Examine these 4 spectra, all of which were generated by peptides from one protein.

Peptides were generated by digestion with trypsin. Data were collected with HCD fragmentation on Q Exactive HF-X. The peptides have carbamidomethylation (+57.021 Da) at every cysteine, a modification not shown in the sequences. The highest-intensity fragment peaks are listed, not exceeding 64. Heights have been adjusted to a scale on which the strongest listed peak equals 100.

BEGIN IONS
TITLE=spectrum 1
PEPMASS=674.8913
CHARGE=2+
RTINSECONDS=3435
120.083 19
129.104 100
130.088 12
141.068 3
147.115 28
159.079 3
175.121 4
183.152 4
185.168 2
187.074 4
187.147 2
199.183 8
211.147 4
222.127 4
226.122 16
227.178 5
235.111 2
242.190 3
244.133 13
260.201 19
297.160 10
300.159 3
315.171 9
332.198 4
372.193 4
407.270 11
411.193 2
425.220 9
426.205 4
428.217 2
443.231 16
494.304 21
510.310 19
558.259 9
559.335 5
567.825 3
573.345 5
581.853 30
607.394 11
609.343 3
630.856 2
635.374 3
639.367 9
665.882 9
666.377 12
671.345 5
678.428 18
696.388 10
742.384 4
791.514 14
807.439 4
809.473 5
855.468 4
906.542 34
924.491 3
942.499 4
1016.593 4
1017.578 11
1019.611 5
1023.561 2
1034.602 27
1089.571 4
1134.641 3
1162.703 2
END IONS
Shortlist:
#1 ADKQDLALSFLK (99%)
Assignments: 147.115 y1, 260.201 y2, 407.270 y3, 494.304 y4, 607.394 y5, 678.428 y6, 791.514 y7, 906.542 y8, 1034.602 y9, 1162.703 y10, 581.853 y10++, 639.367 y11++, 187.074 b2, 315.171 b3, 443.231 b4, 558.259 b5, 671.345 b6, 742.384 b7, 855.468 b8, 942.499 b9, 1089.571 b10, 129.104 y1-H2O, 130.088 y1-NH3, 242.190 y2-H2O, 1016.593 y9-H2O, 1017.578 y9-NH3, 573.345 y10-NH3++, 630.856 y11-NH3++, 297.160 b3-H2O, 425.220 b4-H2O, 426.205 b4-NH3, 924.491 b9-H2O, 159.079 a2, 665.882 parent-H2O++, 666.377 parent-NH3++, 235.111 int(SF), 244.133 int(DK), 300.159 int(DLA), 372.193 int(DKQ), 428.217 int(QDLA), 120.083 imm(F)

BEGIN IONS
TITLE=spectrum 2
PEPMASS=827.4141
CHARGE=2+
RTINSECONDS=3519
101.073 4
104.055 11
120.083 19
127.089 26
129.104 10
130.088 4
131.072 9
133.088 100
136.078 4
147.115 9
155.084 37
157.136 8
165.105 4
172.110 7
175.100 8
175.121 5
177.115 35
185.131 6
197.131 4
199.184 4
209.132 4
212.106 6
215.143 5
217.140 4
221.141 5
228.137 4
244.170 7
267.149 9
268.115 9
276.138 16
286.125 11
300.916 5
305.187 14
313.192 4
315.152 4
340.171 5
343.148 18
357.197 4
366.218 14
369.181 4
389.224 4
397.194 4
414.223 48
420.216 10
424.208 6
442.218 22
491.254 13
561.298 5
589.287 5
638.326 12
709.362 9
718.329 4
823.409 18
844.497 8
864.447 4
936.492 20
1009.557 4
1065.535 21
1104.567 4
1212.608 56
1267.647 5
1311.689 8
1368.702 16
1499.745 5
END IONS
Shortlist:
#1 GPMGVFELNAFADGTK (99%)
Assignments: 147.115 y1, 305.187 y3, 420.216 y4, 491.254 y5, 638.326 y6, 709.362 y7, 823.409 y8, 936.492 y9, 1065.535 y10, 1212.608 y11, 1311.689 y12, 1368.702 y13, 1499.745 y14, 155.084 b2, 286.125 b3, 343.148 b4, 442.218 b5, 589.287 b6, 718.329 b7, 129.104 y1-H2O, 130.088 y1-NH3, 268.115 b3-H2O, 424.208 b5-H2O, 127.089 a2, 315.152 a4, 414.223 a5, 228.137 int(LN), 104.055 imm(M), 120.083 imm(F)

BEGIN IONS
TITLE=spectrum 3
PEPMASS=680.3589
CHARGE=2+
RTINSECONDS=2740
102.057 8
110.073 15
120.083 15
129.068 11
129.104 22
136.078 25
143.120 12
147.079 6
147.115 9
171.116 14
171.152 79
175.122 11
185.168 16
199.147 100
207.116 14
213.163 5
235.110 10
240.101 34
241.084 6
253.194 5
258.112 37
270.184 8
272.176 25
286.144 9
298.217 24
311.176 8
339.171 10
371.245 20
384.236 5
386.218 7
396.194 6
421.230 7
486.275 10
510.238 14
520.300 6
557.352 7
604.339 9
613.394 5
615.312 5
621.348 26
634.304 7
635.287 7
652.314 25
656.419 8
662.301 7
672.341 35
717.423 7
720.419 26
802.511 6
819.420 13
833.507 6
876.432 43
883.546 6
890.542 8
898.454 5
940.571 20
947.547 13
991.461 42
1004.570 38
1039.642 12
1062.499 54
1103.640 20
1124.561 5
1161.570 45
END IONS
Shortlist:
#1 VVVADGFGEDVPR (99%)
Assignments: 175.122 y1, 272.176 y2, 371.245 y3, 486.275 y4, 615.312 y5, 672.341 y6, 876.432 y8, 991.461 y9, 1062.499 y10, 1161.570 y11, 199.147 b2, 298.217 b3, 171.152 a2, 143.120 int(VA-CO), 171.116 int(VA), 270.184 int(VVA), 286.144 int(VAD), 102.057 imm(E), 120.083 imm(F)

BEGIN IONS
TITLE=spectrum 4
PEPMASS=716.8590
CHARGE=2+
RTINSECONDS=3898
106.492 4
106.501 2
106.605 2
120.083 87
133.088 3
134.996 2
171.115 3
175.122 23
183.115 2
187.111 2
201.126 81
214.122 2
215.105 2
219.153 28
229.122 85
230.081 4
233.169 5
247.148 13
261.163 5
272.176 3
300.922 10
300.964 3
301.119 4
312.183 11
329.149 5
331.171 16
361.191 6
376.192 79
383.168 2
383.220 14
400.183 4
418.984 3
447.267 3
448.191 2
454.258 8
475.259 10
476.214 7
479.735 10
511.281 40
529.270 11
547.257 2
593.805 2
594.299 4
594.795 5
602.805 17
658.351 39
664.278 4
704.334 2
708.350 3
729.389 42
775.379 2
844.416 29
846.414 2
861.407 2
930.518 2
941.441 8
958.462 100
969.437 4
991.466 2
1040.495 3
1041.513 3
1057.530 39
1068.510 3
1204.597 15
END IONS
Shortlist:
#1 DIFVNDAFGAAHR (99%)
Assignments: 175.122 y1, 312.183 y2, 383.220 y3, 454.258 y4, 511.281 y5, 658.351 y6, 729.389 y7, 844.416 y8, 958.462 y9, 479.735 y9++, 1057.530 y10, 529.270 y10++, 1204.597 y11, 602.805 y11++, 229.122 b2, 376.192 b3, 475.259 b4, 704.334 b6, 775.379 b7, 941.441 y9-NH3, 593.805 y11-H2O++, 201.126 a2, 447.267 a4, 708.350 parent-NH3++, 214.122 int(VN), 219.153 int(FV-CO), 230.081 int(ND), 233.169 int(IF-CO), 247.148 int(FV), 261.163 int(IF), 301.119 int(NDA), 329.149 int(VND), 361.191 int(FVN), 448.191 int(NDAF), 120.083 imm(F)

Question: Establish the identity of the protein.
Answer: Phosphoglycerate kinase (pgk, A0A1D2KJJ8, Brochothrix thermosphacta).

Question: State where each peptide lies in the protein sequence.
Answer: DIFVNDAFGAAHR (139-151), ADKQDLALSFLK (240-251), VVVADGFGEDVPR (266-278), GPMGVFELNAFADGTK (317-332).

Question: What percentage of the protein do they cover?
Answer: They cover 54 of 393 residues (14%).